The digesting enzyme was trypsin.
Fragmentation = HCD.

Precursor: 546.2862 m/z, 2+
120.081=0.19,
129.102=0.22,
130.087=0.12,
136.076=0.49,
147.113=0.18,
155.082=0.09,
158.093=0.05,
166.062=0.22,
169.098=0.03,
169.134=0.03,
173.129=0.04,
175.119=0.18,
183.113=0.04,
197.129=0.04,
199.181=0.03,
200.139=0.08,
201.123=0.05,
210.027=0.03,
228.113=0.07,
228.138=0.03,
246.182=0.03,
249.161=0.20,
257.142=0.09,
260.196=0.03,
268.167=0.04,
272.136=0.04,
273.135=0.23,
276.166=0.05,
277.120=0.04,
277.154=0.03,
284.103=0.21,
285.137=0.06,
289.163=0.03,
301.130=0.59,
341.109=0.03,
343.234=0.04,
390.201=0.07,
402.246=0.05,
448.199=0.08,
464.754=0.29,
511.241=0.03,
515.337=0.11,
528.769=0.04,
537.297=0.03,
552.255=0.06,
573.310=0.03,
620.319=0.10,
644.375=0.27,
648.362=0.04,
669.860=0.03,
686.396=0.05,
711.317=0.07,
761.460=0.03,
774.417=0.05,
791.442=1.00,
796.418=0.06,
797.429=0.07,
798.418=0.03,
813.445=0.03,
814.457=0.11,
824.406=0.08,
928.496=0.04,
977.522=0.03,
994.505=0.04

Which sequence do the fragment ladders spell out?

Charge 2+ and m/z 546.2862 put the neutral mass of the precursor at 1090.558 Da.

From the C-terminus, the y series, with water plus one proton (19.018) as its origin:
y1 175.119: +156.101 = R
y2 289.163: +114.044 = N
y3 402.246: +113.083 = L/I
y5 644.375: +242.129 = maybe E + L/I, or K + N; order not shown
y6 791.442: +147.067 = F
y7 928.496: +137.054 = H
From the end of the y ladder to the whole peptide (MH+): 163.07 = Y

b-ion ladder, read starting at the N-terminus, from a single proton (1.007):
b2 301.130: +300.123 = maybe H + Y, or N + W; order not shown
b3 448.199: +147.069 = F

So far the sequence reads YHF<gap 242.129>LNR, with masses in place of the unread parts. Each L may be isoleucine.

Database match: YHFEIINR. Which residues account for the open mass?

The gap of 242.129 is EI, calculated 242.127.
Its calculated mass is 1090.556 Da, and the precursor gives 1090.558.

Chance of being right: 0.99
Explained peaks:
120.081 → F immonium
136.076 → Y immonium
158.093 → y(1)-NH3
175.119 → y(1)
257.142 → HF-CO internal
272.136 → y(2)-NH3
273.135 → a(2)
277.120 → FE internal
285.137 → HF internal
289.163 → y(2)
301.130 → b(2)
390.201 → FEI internal
402.246 → y(3)
448.199 → b(3)
464.754 → y(7)(2+)
644.375 → y(5)
774.417 → y(6)-NH3
791.442 → y(6)
928.496 → y(7)